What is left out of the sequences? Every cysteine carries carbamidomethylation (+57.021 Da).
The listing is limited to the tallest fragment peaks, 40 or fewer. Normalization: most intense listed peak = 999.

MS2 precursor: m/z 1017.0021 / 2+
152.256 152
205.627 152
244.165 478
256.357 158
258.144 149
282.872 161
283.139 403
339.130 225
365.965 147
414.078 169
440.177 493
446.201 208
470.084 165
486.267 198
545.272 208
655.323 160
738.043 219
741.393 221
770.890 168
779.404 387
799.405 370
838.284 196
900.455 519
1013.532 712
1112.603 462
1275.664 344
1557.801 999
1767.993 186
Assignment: ESGTTPGQYVLTGQQGGQPK
Confidence: 90%
Cleavages seen: 8 of 19; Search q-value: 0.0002; From protein: SHC-transforming protein 1 (SHC1, A0A671WEU5); Position in protein: 500-519; Organism: Sparus aurata
Assigned peaks:
152.256 152 unknown
205.627 152 unknown
244.165 478 y2
256.357 158 unknown
258.144 149 unknown
282.872 161 unknown
283.139 403 int. PGQ
339.130 225 unknown
365.965 147 unknown
414.078 169 unknown
440.177 493 unknown
446.201 208 int. PGQY
470.084 165 unknown
486.267 198 y5
545.272 208 int. PGQYV
655.323 160 unknown
738.043 219 unknown
741.393 221 unknown
770.890 168 y15-NH3++
779.404 387 y15++
799.405 370 y8
838.284 196 unknown
900.455 519 y9
1013.532 712 y10
1112.603 462 y11
1275.664 344 y12
1557.801 999 y15
1767.993 186 unknown

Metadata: Species: Sparus aurata. The sample: material: skin mucus; treatment: hypoxia. The digesting enzyme was trypsin. Spectra from Q Exactive.